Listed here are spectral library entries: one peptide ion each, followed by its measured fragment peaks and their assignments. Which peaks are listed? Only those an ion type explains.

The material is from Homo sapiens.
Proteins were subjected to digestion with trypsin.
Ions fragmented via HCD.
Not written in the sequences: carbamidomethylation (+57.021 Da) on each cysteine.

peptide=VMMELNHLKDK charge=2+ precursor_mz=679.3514
> 102.06 4 [immonium E]
> 104.05 13 [immonium M]
> 110.07 7 [immonium H]
> 129.10 15 [y1-H2O]
> 130.09 7 [y1-NH3]
> 147.11 15 [y1]
> 203.12 100 [a2]
> 231.12 44 [b2]
> 244.13 5 [y2-H2O]
> 261.09 10 [int. ME]
> 262.14 21 [y2]
> 362.16 6 [b3]
> 365.20 4 [int. LNH]
> 390.24 13 [y3]
> 392.13 5 [int. MME]
> 491.20 6 [b4]
> 498.78 5 [y8++]
> 503.32 7 [y4]
> 555.79 6 [y9-NH3++]
> 564.30 35 [y9++]
> 621.31 7 [y10-NH3++]
> 629.82 29 [y10++]
> 640.38 9 [y5]
> 670.35 8 [precursor-H2O++]
> 670.85 9 [precursor-NH3++]
> 754.42 16 [y6]
> 867.51 19 [y7]
> 996.55 29 [y8]
> 1109.58 6 [y9-H2O]
> 1127.59 65 [y9]
> 1211.60 5 [b10]
> 1258.64 16 [y10]
Confidence in the match: almost certain